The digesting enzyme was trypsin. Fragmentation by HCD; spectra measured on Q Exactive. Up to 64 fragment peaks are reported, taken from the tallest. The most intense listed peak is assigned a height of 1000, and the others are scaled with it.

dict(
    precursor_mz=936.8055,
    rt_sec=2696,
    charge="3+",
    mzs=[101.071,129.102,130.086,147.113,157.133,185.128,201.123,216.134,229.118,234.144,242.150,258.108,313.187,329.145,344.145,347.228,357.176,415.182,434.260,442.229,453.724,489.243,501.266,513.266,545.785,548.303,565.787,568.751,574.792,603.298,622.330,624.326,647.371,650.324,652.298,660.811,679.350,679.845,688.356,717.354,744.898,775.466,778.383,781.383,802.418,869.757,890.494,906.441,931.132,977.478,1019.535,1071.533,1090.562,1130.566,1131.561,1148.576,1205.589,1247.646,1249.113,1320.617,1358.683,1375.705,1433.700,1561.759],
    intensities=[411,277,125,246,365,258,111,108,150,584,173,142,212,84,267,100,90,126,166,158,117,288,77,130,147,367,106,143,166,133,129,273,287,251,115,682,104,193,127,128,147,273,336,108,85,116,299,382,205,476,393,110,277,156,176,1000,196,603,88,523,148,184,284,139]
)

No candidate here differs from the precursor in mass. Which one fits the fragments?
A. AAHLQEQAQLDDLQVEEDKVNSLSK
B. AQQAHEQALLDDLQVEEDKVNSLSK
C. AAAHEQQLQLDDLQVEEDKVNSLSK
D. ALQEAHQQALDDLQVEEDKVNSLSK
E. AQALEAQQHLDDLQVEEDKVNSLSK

ALQEAHQQALDDLQVEEDKVNSLSK, labeled D.

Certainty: high, 99%
Peak labels: imm Q = 101.07 | y1-H2O = 129.10 | y1-NH3 = 130.09 | y1 = 147.11 | a2 = 157.13 | b2 = 185.13 | int. SL = 201.12 | y2-H2O = 216.13 | int. LD = 229.12 | y2 = 234.14 | int. LQ = 242.15 | int. QE = 258.11 | b3 = 313.19 | int. QEA = 329.15 | int. LDD = 344.15 | y3 = 347.23 | int. DLQ = 357.18 | int. ALDD = 415.18 | y4 = 434.26 | b4 = 442.23 | b8 2+ = 453.72 | b9 2+ = 489.24 | y9-H2O 2+ = 501.27 | b5 = 513.27 | b10 2+ = 545.79 | y5 = 548.30 | y10-H2O 2+ = 565.79 | y10 2+ = 574.79 | b11 2+ = 603.30 | a6 = 622.33 | y11 2+ = 624.33 | y6 = 647.37 | b6 = 650.32 | b12-NH3 2+ = 652.30 | b12 2+ = 660.81 | y12-H2O 2+ = 679.35 | y12-NH3 2+ = 679.85 | y12 2+ = 688.36 | b13 2+ = 717.35 | y13 2+ = 744.90 | y7 = 775.47 | b7 = 778.38 | b14 2+ = 781.38 | y14 2+ = 802.42 | y8 = 890.49 | b8 = 906.44 | precursor-NH3 3+ = 931.13 | b9 = 977.48 | y9 = 1019.54 | y19-NH3 2+ = 1071.53 | b10 = 1090.56 | y10-H2O = 1130.57 | y10-NH3 = 1131.56 | y10 = 1148.58 | b11 = 1205.59 | y11 = 1247.65 | b12 = 1320.62 | y12-NH3 = 1358.68 | y12 = 1375.71 | b13 = 1433.70 | b14 = 1561.76